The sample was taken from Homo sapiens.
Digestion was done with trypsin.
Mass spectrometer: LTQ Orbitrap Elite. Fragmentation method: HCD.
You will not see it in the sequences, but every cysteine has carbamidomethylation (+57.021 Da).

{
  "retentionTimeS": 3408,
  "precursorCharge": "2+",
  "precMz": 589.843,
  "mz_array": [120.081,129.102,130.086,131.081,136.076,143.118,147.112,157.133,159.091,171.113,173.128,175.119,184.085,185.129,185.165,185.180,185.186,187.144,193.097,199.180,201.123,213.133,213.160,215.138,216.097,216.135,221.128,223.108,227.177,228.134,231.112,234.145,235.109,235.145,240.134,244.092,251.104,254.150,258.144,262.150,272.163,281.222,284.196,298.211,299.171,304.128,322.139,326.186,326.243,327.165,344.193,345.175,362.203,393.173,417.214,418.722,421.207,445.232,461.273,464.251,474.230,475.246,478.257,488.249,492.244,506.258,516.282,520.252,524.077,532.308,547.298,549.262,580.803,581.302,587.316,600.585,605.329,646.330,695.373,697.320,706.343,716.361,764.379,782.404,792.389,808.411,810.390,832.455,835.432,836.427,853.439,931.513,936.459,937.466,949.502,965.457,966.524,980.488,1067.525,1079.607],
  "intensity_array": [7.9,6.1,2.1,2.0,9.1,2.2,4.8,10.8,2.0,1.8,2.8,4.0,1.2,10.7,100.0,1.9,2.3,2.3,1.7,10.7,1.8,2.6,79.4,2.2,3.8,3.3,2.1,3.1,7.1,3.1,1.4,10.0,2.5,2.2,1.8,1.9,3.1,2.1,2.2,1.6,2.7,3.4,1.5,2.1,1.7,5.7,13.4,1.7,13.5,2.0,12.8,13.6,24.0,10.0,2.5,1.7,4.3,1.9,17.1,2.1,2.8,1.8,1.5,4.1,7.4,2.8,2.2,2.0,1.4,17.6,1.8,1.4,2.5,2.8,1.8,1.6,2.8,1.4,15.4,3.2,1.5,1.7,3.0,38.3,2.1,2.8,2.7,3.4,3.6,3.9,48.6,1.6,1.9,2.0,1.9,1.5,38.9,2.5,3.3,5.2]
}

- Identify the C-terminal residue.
  Lysine (K).

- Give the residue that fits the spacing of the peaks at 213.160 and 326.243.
  They sit 113.083 apart, and that matches leucine or isoleucine (L/I) (residue mass 113.084).

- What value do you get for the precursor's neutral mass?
  From (m/z − 1.00728) × 2 we get 1177.671 Da.

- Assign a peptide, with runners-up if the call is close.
  * VLLASYAVQSK	confident, 99%

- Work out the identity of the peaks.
  129.102 -> y1-H2O | 130.086 -> y1-NH3 | 136.076 -> Imm-Y | 143.118 -> int AV-CO | 147.112 -> y1 | 157.133 -> int LA-CO | 171.113 -> int AV | 185.129 -> int LA | 185.165 -> a2 | 199.180 -> int LL-CO | 213.160 -> b2 | 216.097 -> int QS | 216.135 -> y2-H2O | 223.108 -> int SY-CO | 227.177 -> int LL | 228.134 -> int VQ | 234.145 -> y2 | 235.109 -> int YA | 251.104 -> int SY | 254.150 -> int LAS-H2O | 258.144 -> y5-NH3++ | 272.163 -> int LAS | 298.211 -> int LLA | 299.171 -> int AVQ | 304.128 -> int ASY-H2O | 322.139 -> int ASY | 326.243 -> b3 | 344.193 -> y3-H2O | 345.175 -> y3-NH3 | 362.203 -> y3 | 421.207 -> int SYAV | 461.273 -> y4 | 532.308 -> y5 | 695.373 -> y6 | 782.404 -> y7 | 835.432 -> y8-H2O | 853.439 -> y8 | 949.502 -> y9-NH3 | 966.524 -> y9 | 1079.607 -> y10